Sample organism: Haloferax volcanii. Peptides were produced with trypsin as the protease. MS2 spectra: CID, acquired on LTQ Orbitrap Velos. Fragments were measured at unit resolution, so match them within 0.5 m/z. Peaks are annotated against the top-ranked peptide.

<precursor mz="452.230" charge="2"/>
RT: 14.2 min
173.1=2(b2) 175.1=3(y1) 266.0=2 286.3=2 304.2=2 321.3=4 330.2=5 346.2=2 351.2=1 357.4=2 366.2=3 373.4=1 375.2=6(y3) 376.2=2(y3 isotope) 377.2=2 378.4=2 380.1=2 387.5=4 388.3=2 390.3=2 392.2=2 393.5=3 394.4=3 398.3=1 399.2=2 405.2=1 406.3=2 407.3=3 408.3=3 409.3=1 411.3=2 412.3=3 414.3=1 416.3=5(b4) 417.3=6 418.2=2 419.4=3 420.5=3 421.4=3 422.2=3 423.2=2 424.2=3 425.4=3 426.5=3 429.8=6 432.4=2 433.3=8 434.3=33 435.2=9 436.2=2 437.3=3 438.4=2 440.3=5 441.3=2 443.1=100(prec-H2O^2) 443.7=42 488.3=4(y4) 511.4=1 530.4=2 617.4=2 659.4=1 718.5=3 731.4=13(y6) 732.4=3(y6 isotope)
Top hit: TANELAER (confidence 99%)
Modifications: none
Calculated mass: 902.4458 Da
Share of listed intensity explained: 38%
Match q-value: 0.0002
Observed mass: 902.445 Da
Residues whose order the peaks leave open: T1-A2, N3-E4, A6-E7